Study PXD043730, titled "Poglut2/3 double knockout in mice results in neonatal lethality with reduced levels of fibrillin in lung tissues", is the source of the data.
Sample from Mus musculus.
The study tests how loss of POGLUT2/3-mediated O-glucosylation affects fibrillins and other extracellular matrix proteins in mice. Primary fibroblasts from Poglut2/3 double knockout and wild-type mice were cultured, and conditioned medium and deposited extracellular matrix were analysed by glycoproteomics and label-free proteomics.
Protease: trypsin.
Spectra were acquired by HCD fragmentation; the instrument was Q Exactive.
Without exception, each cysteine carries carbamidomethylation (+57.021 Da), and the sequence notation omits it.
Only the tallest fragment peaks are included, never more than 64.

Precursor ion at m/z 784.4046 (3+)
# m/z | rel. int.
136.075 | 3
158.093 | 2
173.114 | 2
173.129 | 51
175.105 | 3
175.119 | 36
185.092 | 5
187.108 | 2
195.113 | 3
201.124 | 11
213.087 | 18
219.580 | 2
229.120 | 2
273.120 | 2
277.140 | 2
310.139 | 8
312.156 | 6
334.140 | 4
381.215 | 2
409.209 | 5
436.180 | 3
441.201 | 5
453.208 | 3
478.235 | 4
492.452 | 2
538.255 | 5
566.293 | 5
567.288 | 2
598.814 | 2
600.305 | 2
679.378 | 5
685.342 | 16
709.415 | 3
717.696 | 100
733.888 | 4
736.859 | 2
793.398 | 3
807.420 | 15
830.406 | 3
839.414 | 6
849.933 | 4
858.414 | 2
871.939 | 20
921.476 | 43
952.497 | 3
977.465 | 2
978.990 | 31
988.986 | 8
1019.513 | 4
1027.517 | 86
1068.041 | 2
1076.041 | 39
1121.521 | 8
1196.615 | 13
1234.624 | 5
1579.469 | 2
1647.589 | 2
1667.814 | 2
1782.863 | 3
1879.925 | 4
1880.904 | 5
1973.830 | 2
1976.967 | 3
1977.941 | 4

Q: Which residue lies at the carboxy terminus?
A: Arginine, i.e. R.

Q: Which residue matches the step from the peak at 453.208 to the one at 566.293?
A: Here the gap is 113.085, a match for leucine or isoleucine (L/I) with its residue mass of 113.084.

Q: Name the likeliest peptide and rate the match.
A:
#1 SLPPDVEFNRPFLCILYDR | 0.99

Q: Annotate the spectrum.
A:
y(1) 175.119
y(3) 453.208
y(4) 566.293
y(5) 679.378
y(6) 839.414
y(7) 952.497
y(9) 1196.615
y(9)^2+ 598.814
y(11)^2+ 733.888
y(12)^2+ 807.420
y(13)^2+ 871.939
y(14)^2+ 921.476
y(15)^2+ 978.990
y(16)^2+ 1027.517
y(16)^3+ 685.342
y(17)^2+ 1076.041
y(17)^3+ 717.696
b(2) 201.124
y(1)-NH3 158.093
y(2)-NH3 273.120
y(3)-NH3 436.180
b(11)-H2O 1234.624
a(2) 173.129
int(PD-CO) 185.092
int(PP) 195.113
int(PD) 213.087
int(VE) 229.120
int(PPD) 310.139
int(PDV) 312.156
int(PPDV) 409.209
int(PDVE) 441.201
int(PPDVE) 538.255
imm. Y 136.075